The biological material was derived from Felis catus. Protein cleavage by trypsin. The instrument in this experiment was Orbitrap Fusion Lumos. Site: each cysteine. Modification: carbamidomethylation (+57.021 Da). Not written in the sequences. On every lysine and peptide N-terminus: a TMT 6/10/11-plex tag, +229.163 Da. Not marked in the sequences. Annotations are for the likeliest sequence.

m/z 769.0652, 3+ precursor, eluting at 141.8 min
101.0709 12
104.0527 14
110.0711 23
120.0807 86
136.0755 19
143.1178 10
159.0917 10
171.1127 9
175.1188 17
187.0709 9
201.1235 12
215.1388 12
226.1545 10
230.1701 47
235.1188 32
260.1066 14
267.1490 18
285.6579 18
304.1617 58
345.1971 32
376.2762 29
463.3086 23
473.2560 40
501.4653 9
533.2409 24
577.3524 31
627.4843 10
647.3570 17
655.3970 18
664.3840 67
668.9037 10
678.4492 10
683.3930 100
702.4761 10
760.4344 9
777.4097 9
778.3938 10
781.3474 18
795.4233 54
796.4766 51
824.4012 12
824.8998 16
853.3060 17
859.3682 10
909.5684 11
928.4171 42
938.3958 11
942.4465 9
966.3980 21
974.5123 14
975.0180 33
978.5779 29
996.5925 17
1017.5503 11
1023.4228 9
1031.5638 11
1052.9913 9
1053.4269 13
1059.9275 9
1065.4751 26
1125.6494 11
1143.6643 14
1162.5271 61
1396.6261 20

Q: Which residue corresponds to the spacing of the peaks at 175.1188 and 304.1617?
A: Peak-to-peak difference 129.0429; matches glutamate (E), residue mass 129.0426.

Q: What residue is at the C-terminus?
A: Arginine, i.e. R.

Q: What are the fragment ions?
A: immonium Q = 101.0709, immonium H = 110.0711, immonium F = 120.0807, immonium Y = 136.0755, y1 = 175.1188, int(AD) = 187.0709, int(LS) = 201.1235, whole tag = 230.1701, int(PH) = 235.1188, y2 = 304.1617, b1 = 345.1971, b3 = 473.2560, y8++ = 533.2409, a5 = 655.3970, b5 = 683.3930, y6 = 781.3474, b6 = 796.4766, b7 = 909.5684, y7 = 928.4171, b8-H2O = 978.5779, b8 = 996.5925, y8 = 1065.4751, b9-H2O = 1125.6494, b9 = 1143.6643, y9 = 1162.5271, y11 = 1396.6261

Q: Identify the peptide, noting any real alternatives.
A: N[+0.9840]GAPIILSFPHFYQADER (confidence 0.99)

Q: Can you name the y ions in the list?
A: y1, y2, y6, y7, y8, y9 and y11.

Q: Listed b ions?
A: b1, b3, b5, b6, b7, b8 and b9.

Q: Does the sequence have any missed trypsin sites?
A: Zero.